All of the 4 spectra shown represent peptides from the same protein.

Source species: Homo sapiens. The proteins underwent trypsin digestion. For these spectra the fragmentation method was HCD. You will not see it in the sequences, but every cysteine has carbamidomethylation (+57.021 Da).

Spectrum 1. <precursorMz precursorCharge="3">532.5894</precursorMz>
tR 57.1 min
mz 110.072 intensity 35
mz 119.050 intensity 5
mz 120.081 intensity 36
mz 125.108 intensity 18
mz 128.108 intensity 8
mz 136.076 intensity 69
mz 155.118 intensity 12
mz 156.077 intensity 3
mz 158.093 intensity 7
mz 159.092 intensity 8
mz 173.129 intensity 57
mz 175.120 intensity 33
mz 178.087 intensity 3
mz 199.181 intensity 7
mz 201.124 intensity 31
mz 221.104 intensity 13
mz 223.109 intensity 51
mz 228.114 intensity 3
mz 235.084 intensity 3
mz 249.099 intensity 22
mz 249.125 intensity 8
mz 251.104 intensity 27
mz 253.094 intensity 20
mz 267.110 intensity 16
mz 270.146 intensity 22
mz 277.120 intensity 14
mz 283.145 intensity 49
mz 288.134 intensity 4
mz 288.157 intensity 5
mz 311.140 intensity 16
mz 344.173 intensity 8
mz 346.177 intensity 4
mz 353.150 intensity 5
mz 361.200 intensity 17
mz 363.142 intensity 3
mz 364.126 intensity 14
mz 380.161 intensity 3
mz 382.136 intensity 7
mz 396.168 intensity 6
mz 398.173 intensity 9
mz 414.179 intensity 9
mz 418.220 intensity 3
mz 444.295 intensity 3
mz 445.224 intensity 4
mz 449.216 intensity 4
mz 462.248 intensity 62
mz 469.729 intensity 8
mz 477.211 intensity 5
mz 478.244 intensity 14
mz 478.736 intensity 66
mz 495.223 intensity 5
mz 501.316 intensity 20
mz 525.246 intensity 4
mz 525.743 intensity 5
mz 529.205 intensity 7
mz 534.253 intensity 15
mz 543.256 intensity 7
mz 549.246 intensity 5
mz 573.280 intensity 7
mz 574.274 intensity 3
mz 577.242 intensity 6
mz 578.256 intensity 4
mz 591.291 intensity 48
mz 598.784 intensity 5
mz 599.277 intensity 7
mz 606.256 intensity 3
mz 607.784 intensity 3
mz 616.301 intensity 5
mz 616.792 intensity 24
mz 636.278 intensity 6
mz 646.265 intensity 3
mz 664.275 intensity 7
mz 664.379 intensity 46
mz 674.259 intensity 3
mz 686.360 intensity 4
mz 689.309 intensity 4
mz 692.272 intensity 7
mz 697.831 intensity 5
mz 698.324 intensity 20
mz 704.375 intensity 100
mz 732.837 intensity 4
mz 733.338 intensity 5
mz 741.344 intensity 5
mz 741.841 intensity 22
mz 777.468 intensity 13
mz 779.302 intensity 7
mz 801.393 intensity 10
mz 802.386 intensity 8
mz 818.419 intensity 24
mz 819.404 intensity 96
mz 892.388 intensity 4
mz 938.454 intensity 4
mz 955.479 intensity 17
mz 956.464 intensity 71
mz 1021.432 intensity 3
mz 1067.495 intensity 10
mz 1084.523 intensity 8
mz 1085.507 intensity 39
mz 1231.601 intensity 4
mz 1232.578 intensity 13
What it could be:
1. LSYFEHN[+0.9840]LETWR | 0.99
Peak assignments:
- y1, 175.120
- y2, 361.200
- y3, 462.248
- y4, 591.291
- y5, 704.375
- y6, 819.404
- y7, 956.464
- y7 2+, 478.736
- y8, 1085.507
- y8 2+, 543.256
- y9, 1232.578
- y9 2+, 616.792
- y10 2+, 698.324
- y11 2+, 741.841
- b2, 201.124
- b7, 892.388
- y1-NH3, 158.093
- y2-NH3, 344.173
- y3-NH3, 445.224
- y4-H2O, 573.280
- y5-H2O, 686.360
- y6-H2O, 801.393
- y7-H2O, 938.454
- y7-H2O 2+, 469.729
- y8-H2O, 1067.495
- y8-H2O 2+, 534.253
- y9-H2O 2+, 607.784
- y11-H2O 2+, 732.837
- b3-H2O, 346.177
- a2, 173.129
- int. SY-CO, 223.109
- int. EH-H2O, 249.099
- int. FE-CO, 249.125
- int. SY, 251.104
- int. HN[+0.9840], 253.094
- int. EH, 267.110
- int. FE, 277.120
- int. YF-CO, 283.145
- int. TW, 288.134
- int. YF, 311.140
- int. EHN[+0.9840]-H2O, 364.126
- int. SYF-H2O, 380.161
- int. EHN[+0.9840], 382.136
- int. FEH-H2O, 396.168
- int. SYF, 398.173
- int. FEH, 414.179
- int. EHN[+0.9840]L, 495.223
- int. FEHN[+0.9840], 529.205
- int. YFEH, 577.242
- imm H, 110.072
- imm F, 120.081
- imm Y, 136.076
- imm W, 159.092
- y11-H2O 2+ isotope, 733.338

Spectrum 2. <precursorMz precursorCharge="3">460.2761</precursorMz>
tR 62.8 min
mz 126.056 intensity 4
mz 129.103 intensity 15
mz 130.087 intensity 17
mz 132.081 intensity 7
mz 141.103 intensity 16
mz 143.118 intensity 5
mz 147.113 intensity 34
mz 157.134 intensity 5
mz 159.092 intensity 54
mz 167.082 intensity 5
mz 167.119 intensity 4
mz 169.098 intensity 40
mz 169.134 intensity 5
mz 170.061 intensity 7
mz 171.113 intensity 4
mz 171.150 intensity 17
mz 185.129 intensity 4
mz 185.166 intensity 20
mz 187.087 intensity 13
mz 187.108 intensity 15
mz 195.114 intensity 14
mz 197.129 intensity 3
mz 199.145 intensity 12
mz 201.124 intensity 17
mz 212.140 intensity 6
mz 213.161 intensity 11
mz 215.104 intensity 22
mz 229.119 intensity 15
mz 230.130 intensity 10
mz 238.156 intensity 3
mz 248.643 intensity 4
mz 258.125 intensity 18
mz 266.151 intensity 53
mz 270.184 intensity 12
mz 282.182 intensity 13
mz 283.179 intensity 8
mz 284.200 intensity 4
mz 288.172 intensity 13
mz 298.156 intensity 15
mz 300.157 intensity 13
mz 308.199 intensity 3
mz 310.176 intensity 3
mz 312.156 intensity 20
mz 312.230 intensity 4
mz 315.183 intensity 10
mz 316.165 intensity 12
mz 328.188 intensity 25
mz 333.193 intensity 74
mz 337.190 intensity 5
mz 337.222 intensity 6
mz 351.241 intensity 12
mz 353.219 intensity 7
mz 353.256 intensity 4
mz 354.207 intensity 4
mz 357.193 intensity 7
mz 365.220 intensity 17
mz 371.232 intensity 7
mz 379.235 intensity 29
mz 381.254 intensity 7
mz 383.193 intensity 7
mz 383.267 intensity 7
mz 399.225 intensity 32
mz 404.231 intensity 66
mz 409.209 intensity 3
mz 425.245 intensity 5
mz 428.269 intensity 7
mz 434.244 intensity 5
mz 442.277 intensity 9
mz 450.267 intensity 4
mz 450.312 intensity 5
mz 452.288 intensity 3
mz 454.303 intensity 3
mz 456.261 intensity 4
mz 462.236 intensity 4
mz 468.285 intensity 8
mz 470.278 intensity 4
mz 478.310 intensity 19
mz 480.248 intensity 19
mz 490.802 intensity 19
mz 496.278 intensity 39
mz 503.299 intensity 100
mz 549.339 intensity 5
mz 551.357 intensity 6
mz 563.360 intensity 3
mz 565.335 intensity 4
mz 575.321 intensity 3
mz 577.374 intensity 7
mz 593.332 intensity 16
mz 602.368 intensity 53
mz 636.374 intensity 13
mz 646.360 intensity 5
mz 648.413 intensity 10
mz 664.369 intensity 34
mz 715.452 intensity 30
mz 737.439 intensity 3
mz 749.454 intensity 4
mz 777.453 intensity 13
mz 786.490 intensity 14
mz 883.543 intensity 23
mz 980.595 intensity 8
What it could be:
1. VDLAPPALVVAWK | 0.99
Peak assignments:
- y1, 147.113
- y2, 333.193
- y3, 404.231
- y4, 503.299
- y5, 602.368
- y6, 715.452
- y7, 786.490
- y8, 883.543
- y8 2+, 442.277
- y9, 980.595
- y9 2+, 490.802
- b2, 215.104
- b3, 328.188
- b4, 399.225
- b5, 496.278
- b6, 593.332
- b7, 664.369
- b8, 777.453
- y1-H2O, 129.103
- y1-NH3, 130.087
- y2-H2O, 315.183
- y2-NH3, 316.165
- b3-H2O, 310.176
- b6-H2O, 575.321
- b7-H2O, 646.360
- a2, 187.108
- a4, 371.232
- a5, 468.285
- a6, 565.335
- a7, 636.374
- a8, 749.454
- int. AP-CO, 141.103
- int. VA-CO, 143.118
- int. LA-CO, 157.134
- int. PP-CO, 167.119
- int. AP, 169.098
- int. VA, 171.113
- int. VV-CO, 171.150
- int. LA, 185.129
- int. LV-CO, 185.166
- int. PP, 195.114
- int. VV, 199.145
- int. DL-CO, 201.124
- int. LV, 213.161
- int. DL, 229.119
- int. AW-CO, 230.130
- int. AW, 258.125
- int. APP, 266.151
- int. VVA, 270.184
- int. LAP, 282.182
- int. ALV, 284.200
- int. DLA, 300.157
- int. LVV, 312.230
- int. APPA, 337.190
- int. VAW, 357.193
- int. LAPP, 379.235
- int. PALV, 381.254
- int. ALVV, 383.267
- int. VVAW, 456.261
- int. PALVVA, 551.357
- int. PPALVV, 577.374
- imm W, 159.092

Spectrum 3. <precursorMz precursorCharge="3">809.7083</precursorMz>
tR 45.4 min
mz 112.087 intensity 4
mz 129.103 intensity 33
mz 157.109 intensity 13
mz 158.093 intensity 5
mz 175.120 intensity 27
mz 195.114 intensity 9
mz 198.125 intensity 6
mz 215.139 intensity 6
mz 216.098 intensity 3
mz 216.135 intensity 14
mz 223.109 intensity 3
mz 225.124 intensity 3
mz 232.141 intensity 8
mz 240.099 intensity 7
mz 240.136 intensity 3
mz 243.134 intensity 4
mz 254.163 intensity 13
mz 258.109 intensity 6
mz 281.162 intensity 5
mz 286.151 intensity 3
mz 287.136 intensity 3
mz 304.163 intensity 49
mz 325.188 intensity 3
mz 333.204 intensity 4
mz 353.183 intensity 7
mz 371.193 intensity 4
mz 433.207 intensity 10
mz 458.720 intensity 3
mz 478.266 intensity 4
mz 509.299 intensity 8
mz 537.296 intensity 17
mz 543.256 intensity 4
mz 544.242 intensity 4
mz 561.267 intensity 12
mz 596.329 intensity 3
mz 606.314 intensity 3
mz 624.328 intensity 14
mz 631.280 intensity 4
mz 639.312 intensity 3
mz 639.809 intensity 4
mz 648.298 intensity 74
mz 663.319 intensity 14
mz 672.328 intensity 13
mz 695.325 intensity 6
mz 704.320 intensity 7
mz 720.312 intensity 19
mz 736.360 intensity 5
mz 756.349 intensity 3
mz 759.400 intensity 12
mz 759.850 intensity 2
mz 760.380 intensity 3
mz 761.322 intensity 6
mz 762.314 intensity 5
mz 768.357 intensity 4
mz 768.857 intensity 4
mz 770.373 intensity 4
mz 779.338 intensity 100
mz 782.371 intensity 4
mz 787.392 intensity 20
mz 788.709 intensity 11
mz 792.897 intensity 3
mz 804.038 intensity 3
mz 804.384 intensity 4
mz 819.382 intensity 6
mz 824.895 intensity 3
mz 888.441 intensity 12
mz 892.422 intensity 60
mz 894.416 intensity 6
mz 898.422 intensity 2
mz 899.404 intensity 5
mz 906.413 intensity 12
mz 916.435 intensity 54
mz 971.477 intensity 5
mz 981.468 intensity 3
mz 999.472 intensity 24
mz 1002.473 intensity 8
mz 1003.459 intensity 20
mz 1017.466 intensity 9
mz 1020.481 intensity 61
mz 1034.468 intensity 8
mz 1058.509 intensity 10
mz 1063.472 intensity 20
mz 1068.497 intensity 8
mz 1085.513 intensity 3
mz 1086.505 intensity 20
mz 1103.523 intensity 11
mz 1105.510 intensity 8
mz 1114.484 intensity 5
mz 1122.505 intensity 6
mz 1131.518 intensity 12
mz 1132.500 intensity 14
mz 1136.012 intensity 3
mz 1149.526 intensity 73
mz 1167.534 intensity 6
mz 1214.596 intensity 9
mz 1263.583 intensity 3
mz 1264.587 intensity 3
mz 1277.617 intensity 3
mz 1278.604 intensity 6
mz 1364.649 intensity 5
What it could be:
1. RPPWSYEM[+15.9949]SKEQLMSQEER | 0.99
Peak assignments:
- y1, 175.120
- y2, 304.163
- y3, 433.207
- y4, 561.267
- y5, 648.298
- y6, 779.338
- y7, 892.422
- y8, 1020.481
- y9, 1149.526
- y10, 1277.617
- y10 2+, 639.312
- y11, 1364.649
- y12 2+, 756.349
- y18 2+, 1136.012
- b2, 254.163
- b4, 537.296
- b5, 624.328
- b6, 787.392
- b7, 916.435
- b7 2+, 458.720
- b8, 1063.472
- b10, 1278.604
- b10 2+, 639.809
- b11 2+, 704.320
- b12 2+, 768.357
- b13 2+, 824.895
- y1-H2O, 157.109
- y1-NH3, 158.093
- y2-H2O, 286.151
- y2-NH3, 287.136
- y4-H2O, 543.256
- y4-NH3, 544.242
- y6-H2O, 761.322
- y6-NH3, 762.314
- y8-H2O, 1002.473
- y8-NH3, 1003.459
- y9-H2O, 1131.518
- b3-H2O, 333.204
- b5-H2O, 606.314
- b6-NH3, 770.373
- b7-H2O, 898.422
- b7-NH3, 899.404
- b8-CH4SO, 999.472
- b9-CH4SO, 1086.505
- b9-H2O, 1132.500
- b10-CH4SO, 1214.596
- b11-H2O 2+, 695.325
- a4, 509.299
- a5, 596.329
- a6, 759.400
- a7, 888.441
- p-NH3 3+, 804.038
- int. PP, 195.114
- int. SK-H2O, 198.125
- int. SQ, 216.098
- int. SK, 216.135
- int. EQ-H2O, 240.099
- int. EQ, 258.109
- int. EQL-H2O, 353.183
- int. EQL, 371.193
- imm R-NH3, 112.087
- b12 2+ isotope, 768.857

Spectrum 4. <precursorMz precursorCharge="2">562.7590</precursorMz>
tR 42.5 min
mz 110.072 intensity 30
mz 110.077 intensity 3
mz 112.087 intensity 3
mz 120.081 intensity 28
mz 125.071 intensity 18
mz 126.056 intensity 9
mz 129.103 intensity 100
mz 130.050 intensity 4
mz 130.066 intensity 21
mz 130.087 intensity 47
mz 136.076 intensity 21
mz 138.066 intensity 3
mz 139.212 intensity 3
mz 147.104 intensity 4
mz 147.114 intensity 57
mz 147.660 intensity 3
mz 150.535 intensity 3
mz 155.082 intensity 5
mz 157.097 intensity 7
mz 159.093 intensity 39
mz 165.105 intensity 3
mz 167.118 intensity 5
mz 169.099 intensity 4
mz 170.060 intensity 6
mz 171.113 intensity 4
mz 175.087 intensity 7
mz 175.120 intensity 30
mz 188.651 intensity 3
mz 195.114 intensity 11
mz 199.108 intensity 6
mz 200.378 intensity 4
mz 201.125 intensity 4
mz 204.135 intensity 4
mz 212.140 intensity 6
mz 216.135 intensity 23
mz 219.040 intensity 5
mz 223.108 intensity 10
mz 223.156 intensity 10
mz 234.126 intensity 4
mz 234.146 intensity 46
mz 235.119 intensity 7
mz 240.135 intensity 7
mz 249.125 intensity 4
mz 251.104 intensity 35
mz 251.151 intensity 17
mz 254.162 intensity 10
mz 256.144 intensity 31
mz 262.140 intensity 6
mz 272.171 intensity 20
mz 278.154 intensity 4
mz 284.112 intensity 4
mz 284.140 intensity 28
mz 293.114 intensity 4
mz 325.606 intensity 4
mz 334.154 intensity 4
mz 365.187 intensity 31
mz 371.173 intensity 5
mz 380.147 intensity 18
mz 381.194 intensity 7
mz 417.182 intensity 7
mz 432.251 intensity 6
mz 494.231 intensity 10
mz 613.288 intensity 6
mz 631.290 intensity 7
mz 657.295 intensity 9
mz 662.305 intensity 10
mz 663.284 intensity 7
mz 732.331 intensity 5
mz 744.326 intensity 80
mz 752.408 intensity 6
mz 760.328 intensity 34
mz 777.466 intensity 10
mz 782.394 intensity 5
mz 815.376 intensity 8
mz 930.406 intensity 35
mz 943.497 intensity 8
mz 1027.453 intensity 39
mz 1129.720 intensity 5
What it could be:
1. PPWSYEMSK | 0.99
Peak assignments:
- y1, 147.114
- y2, 234.146
- y3, 365.187
- y4, 494.231
- y5, 657.295
- y6, 744.326
- y7, 930.406
- y8, 1027.453
- b2, 195.114
- b3, 381.194
- b5, 631.290
- b6, 760.328
- y1-H2O, 129.103
- y1-NH3, 130.087
- y2-H2O, 216.135
- a2, 167.118
- int. SY-CO, 223.108
- int. SY, 251.104
- int. PW-CO, 256.144
- int. PW, 284.140
- int. YE, 293.114
- int. PWS, 371.173
- int. SYE, 380.147
- int. PWSYE, 663.284
- imm Y, 136.076
- imm W, 159.093

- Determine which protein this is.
  Guanine nucleotide-binding protein-like 1 (GNL1, P36915).

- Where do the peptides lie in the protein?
  RPPWSYEMSKEQLMSQEER (132-150), PPWSYEMSK (133-141), LSYFEHNLETWR (168-179), VDLAPPALVVAWK (227-239).

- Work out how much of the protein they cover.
  Covered residues: 44/607 (7%).